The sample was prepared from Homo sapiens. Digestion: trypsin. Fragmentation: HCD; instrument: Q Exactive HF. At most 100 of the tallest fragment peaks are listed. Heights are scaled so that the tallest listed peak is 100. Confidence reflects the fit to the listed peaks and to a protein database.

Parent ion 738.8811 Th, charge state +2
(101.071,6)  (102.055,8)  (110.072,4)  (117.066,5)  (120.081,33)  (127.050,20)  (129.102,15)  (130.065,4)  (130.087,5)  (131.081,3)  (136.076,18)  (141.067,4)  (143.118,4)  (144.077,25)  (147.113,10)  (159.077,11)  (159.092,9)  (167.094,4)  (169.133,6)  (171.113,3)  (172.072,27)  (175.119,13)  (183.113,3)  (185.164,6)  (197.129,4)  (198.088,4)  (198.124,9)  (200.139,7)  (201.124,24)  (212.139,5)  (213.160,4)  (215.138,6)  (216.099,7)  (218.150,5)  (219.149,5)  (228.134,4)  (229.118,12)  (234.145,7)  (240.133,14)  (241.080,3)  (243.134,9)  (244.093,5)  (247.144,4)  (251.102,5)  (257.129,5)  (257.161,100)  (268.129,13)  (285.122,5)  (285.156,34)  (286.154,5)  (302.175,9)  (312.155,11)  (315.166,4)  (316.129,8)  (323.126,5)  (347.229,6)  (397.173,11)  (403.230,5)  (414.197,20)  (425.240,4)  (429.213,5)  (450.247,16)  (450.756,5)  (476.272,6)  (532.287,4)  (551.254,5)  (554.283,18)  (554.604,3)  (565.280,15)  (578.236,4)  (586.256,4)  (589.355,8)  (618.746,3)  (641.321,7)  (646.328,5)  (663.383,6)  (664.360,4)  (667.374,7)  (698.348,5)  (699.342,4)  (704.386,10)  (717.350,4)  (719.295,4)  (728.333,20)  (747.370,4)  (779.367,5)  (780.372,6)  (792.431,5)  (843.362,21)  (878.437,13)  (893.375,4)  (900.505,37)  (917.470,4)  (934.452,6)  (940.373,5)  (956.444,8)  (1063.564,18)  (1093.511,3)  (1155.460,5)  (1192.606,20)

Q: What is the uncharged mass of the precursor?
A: From (m/z − 1.00728) × 2 we get 1475.748 Da.

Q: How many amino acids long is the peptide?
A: Number of residues: 12.

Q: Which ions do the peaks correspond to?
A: Imm-E = 102.055; y1-H2O = 129.102; y1-NH3 = 130.087; Imm-Y = 136.076; a1 = 144.077; y1 = 147.113; b1 = 172.072; y2 = 234.145; a2 = 257.161; b2-NH3 = 268.129; b2 = 285.156; int. PVD = 312.155; y3 = 347.229; b3-NH3 = 397.173; b3 = 414.197; int. PVDL = 425.240; y8(2+) = 450.756; y4 = 476.272; y9(2+) = 532.287; int. PVDLE = 554.283; y5 = 589.355; y6 = 704.386; y8 = 900.505; y9 = 1063.564; y10 = 1192.606

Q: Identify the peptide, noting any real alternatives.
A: (cam)-NIEYPVDLEISK
How sure: probable, 85%
Other contenders: something else, unlikely, 15%